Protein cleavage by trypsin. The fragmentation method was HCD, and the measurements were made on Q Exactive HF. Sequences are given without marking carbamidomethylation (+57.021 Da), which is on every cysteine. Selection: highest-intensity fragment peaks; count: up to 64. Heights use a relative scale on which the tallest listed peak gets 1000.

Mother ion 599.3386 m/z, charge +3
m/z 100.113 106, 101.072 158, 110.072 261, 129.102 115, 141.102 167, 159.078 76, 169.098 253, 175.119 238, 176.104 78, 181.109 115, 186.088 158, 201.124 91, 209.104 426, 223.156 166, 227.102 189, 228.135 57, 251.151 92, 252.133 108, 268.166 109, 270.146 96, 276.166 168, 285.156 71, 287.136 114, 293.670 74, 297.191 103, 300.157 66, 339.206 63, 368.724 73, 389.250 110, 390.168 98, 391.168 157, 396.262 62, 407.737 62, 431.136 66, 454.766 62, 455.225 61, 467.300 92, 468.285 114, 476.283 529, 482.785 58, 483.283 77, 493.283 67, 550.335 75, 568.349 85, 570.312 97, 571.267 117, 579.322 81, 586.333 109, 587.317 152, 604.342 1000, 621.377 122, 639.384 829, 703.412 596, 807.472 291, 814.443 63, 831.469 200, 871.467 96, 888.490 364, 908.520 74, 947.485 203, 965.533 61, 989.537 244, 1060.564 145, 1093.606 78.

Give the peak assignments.
y1 at 175.119; y2 at 276.166; y3 at 389.250; y4 at 476.283; y5 at 604.342; y6 at 703.412; y7 at 831.469; y8 at 888.490; y9 at 989.537; y10 at 1060.564; y11^2 at 579.322; b3 at 297.191; b4 at 396.262; b5 at 467.300; b6 at 568.349; b7 at 639.384; b8^2 at 368.724; b9 at 807.472; b10 at 908.520; b10^2 at 454.766; b11 at 965.533; b12 at 1093.606; y5-H2O at 586.333; y5-NH3 at 587.317; y5-H2O^2 at 293.670; y7-NH3 at 814.443; y8-NH3 at 871.467; y11-H2O^2 at 570.312; b6-H2O at 550.335; b7-H2O at 621.377; int(PA-CO) at 141.102; int(TG) at 159.078; int(PA) at 169.098; int(GQ) at 186.088; int(SL) at 201.124; int(QV) at 228.135; int(TAP-H2O) at 252.133; int(PAV) at 268.166; int(TAP) at 270.146; int(GQV) at 285.156; int(TGQ) at 287.136; int(PATGQ) at 455.225; imm. Q at 101.072

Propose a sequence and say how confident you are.
KPAVATAPATGQVQSLTR 99%